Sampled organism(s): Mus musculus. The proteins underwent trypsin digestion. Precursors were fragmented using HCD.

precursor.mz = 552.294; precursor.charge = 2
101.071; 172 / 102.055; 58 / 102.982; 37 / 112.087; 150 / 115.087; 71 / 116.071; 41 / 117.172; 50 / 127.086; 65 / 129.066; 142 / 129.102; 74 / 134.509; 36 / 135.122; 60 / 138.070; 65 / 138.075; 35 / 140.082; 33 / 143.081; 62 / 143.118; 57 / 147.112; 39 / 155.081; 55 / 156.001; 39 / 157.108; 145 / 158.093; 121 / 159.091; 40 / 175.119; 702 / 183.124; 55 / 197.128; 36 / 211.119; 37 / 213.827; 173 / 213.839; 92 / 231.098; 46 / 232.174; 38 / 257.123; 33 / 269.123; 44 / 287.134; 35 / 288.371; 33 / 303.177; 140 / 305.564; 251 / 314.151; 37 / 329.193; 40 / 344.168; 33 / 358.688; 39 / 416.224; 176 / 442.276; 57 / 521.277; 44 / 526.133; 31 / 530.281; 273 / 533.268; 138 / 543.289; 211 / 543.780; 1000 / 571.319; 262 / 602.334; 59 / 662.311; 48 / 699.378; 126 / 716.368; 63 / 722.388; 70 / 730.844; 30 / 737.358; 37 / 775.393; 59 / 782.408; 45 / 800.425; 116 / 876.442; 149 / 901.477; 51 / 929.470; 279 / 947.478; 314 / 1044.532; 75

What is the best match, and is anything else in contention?
RATLEQTER
Estimated confidence: 0.99

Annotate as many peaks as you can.
101.07 -> immonium Q | 102.06 -> immonium E | 112.09 -> immonium R-NH3 | 157.11 -> y(1)-H2O | 158.09 -> y(1)-NH3 | 175.12 -> y(1) | 211.12 -> b(2)-NH3 | 231.10 -> internal TE | 287.13 -> y(2)-NH3 | 329.19 -> b(3) | 442.28 -> b(4) | 533.27 -> y(4) | 543.29 -> precursor-H2O++ | 543.78 -> precursor-NH3++ | 571.32 -> b(5) | 662.31 -> y(5) | 699.38 -> b(6) | 775.39 -> y(6) | 782.41 -> b(7)-H2O | 800.43 -> b(7) | 876.44 -> y(7) | 901.48 -> a(8) | 929.47 -> b(8) | 947.48 -> y(8)